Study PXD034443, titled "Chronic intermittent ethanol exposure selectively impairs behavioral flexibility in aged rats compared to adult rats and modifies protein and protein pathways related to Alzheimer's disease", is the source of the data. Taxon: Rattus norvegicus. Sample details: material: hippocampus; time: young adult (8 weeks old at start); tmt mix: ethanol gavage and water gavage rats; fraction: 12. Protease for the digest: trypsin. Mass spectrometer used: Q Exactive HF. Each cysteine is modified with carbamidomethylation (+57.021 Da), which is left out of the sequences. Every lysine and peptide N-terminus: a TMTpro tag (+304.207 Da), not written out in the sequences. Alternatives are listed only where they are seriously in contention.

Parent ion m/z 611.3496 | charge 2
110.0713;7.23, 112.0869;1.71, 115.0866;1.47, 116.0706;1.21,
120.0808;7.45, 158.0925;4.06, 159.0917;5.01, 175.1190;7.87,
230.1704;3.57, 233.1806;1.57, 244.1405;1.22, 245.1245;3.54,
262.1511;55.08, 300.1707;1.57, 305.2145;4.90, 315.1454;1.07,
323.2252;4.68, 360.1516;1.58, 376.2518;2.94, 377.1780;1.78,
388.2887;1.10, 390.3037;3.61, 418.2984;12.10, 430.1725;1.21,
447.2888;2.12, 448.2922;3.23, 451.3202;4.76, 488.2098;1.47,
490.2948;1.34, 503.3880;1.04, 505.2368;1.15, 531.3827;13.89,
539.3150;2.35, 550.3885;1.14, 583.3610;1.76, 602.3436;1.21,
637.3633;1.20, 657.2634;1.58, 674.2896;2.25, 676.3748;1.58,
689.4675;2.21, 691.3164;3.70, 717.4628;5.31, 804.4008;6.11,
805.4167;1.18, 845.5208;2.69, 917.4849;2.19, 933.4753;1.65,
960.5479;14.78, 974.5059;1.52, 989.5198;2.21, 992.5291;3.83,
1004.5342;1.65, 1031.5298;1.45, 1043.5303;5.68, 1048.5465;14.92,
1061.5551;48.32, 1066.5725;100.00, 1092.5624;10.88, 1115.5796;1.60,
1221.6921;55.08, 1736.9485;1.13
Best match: LLWQDSR
Confidence: 0.99
PTMs: only the fixed ones
Calculated monoisotopic mass: 1220.6838 Da
Share of listed intensity explained: 46%
Bonds covered: 6 of 6
Source protein: Large ribosomal subunit protein uL4m (Mrpl4, A6JNM9)
Protein positions: 281-287
Measured neutral mass: 1220.685 Da
Order taken from the database: none
What each peak is:
110.0713;7.23 [?], 112.0869;1.71 [immonium R-NH3], 115.0866;1.47 [?], 116.0706;1.21 [?],
120.0808;7.45 [?], 158.0925;4.06 [y1-NH3], 159.0917;5.01 [immonium W], 175.1190;7.87 [y1],
230.1704;3.57 [?], 233.1806;1.57 [?], 244.1405;1.22 [y2-H2O], 245.1245;3.54 [y2-NH3],
262.1511;55.08 [y2], 300.1707;1.57 [?], 305.2145;4.90 [cleaved tag], 315.1454;1.07 [?],
323.2252;4.68 [?], 360.1516;1.58 [y3-NH3], 376.2518;2.94 [?], 377.1780;1.78 [y3],
388.2887;1.10 [?], 390.3037;3.61 [a1], 418.2984;12.10 [b1], 430.1725;1.21 [internal-WQD],
447.2888;2.12 [?], 448.2922;3.23 [?], 451.3202;4.76 [?], 488.2098;1.47 [y4-NH3],
490.2948;1.34 [?], 503.3880;1.04 [a2], 505.2368;1.15 [y4], 531.3827;13.89 [b2],
539.3150;2.35 [?], 550.3885;1.14 [?], 583.3610;1.76 [?], 602.3436;1.21 [prec-H2O(2+)],
637.3633;1.20 [?], 657.2634;1.58 [?], 674.2896;2.25 [y5-NH3], 676.3748;1.58 [?],
689.4675;2.21 [a3], 691.3164;3.70 [y5], 717.4628;5.31 [b3], 804.4008;6.11 [y6],
805.4167;1.18 [?], 845.5208;2.69 [b4], 917.4849;2.19 [?], 933.4753;1.65 [?],
960.5479;14.78 [b5], 974.5059;1.52 [?], 989.5198;2.21 [?], 992.5291;3.83 [?],
1004.5342;1.65 [?], 1031.5298;1.45 [?], 1043.5303;5.68 [?], 1048.5465;14.92 [?],
1061.5551;48.32 [?], 1066.5725;100.00 [?], 1092.5624;10.88 [?], 1115.5796;1.60 [?],
1221.6921;55.08 [prec], 1736.9485;1.13 [?]